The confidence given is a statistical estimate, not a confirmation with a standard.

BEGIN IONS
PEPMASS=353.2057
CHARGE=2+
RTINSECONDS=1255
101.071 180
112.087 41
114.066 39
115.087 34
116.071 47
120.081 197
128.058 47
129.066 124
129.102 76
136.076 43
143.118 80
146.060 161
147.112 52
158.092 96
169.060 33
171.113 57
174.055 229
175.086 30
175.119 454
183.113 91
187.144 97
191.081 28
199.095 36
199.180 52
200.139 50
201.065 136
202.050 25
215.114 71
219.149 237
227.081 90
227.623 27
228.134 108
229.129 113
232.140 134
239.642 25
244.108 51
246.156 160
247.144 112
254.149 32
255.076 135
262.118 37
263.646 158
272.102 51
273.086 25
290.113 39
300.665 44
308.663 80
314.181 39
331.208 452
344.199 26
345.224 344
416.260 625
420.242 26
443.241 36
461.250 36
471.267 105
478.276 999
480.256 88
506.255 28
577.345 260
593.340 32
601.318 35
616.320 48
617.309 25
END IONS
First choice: GAVFVGR
ID confidence: 0.99
Calculated mass: 704.3970 Da; Precursor error: -0.2 ppm; Explained intensity: 51%; Backbone bonds with an ion: 5 of 6; From protein: Conserved protein (Rv2778c, I6Y1P2); Taxon: Mycobacterium tuberculosis; Order taken from the database: G1-A2
Peak identities:
101.071 → a2
112.087 → R-NH3 immonium
120.081 → F immonium
129.066 → b2
143.118 → int(AV-CO)
158.092 → y1-NH3
171.113 → int(AV)
175.119 → y1
200.139 → a3
215.114 → y2-NH3
219.149 → int(VF-CO)
228.134 → b3
232.140 → y2
239.642 → y4^2
247.144 → int(VF)
314.181 → y3-NH3
331.208 → y3
344.199 → prec-H2O^2
461.250 → y4-NH3
478.276 → y4
577.345 → y5

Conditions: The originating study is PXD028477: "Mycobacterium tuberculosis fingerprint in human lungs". Organisms in this study: Homo sapiens and Mycobacterium tuberculosis H37Rv. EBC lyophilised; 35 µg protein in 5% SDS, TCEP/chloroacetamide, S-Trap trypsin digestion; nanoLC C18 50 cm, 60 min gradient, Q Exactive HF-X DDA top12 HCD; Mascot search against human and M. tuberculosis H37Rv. Experimental condition: material: exhaled breath condensate; extract: total protein, trypsin digest. Digestion enzyme: trypsin. Mass spectrometer: Q Exactive HF-X.